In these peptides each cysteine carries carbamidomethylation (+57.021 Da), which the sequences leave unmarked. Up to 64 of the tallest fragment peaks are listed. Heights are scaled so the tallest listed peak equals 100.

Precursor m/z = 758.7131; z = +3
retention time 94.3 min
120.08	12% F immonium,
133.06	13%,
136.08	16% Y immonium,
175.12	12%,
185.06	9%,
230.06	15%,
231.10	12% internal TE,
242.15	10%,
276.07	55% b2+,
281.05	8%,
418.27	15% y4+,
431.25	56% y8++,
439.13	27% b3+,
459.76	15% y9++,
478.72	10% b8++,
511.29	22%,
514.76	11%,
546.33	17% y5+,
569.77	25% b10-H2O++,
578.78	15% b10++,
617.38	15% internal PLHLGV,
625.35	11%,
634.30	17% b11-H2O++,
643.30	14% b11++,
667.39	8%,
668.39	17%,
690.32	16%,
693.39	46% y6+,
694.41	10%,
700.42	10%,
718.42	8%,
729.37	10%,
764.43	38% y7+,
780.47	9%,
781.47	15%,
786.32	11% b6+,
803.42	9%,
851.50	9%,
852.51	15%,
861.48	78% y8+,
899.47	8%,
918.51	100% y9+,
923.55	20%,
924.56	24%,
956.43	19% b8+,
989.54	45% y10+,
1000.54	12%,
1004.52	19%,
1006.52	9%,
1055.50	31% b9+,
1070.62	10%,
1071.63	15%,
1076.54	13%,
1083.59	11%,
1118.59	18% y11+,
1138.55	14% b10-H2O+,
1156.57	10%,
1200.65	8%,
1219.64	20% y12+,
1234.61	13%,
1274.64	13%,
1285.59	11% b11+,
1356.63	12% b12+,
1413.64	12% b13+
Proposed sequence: CDYPLHLGVTEAGPAFQGTIK
ID confidence: 99%
Other possibilities: none found
Modified residues: only the fixed ones | Theoretical neutral mass: 2273.1151 Da | Error: +1.1 ppm | Bond coverage: 13 of 20 | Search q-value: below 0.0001 | From protein: 4-hydroxy-3-methylbut-2-en-1-yl diphosphate synthase (flavodoxin) (ispG, P9WKG3) | Position in protein: 209-229

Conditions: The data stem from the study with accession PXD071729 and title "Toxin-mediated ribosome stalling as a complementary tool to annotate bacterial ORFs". Derived from Mycobacterium tuberculosis H37Rv. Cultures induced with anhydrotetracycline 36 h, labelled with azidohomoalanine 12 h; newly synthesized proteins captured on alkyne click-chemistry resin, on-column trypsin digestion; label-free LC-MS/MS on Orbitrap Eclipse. The digest was prepared with trypsin. Instrument: Orbitrap Eclipse.